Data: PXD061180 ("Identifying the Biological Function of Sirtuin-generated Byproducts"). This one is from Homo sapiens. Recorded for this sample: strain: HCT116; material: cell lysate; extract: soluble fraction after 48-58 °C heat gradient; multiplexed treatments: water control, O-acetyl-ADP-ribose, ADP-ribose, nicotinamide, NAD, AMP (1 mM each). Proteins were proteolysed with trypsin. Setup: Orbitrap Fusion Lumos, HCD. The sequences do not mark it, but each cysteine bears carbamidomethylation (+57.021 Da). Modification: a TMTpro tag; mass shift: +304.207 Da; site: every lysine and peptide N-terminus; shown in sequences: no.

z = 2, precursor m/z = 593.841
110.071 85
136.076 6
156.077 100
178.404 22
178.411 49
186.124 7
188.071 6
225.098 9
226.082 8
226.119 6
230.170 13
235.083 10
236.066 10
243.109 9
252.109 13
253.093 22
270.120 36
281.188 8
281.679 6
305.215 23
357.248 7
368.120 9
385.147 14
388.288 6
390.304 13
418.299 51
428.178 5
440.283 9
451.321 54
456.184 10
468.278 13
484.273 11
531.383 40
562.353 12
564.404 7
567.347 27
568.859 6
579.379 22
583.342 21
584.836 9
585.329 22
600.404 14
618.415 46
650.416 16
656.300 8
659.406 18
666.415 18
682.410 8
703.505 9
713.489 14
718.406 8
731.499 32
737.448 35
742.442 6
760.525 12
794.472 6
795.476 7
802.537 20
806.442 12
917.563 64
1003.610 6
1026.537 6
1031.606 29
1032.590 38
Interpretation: IISLADNH
Confidence: confident
Backbone bonds with an ion: 7 of 7
Precursor neutral mass: 1185.667 Da
Identified fragments: 156.077 -> y1, 110.071 -> immonium H, 917.563 -> b6, 418.299 -> b1, 618.415 -> b3, 531.383 -> b2, 270.120 -> y2, 731.499 -> b4, 1031.606 -> b7, 305.215 -> tag ion, 585.329 -> precursor-NH3 2+, 253.093 -> y2-NH3, 802.537 -> b5, 600.404 -> b3-H2O, 713.489 -> b4-H2O, 385.147 -> y3, 252.109 -> y2-H2O, 390.304 -> a1, 456.184 -> y4, 368.120 -> y3-NH3, 584.836 -> precursor-H2O 2+, 703.505 -> a4, 656.300 -> y6, 1003.610 -> a7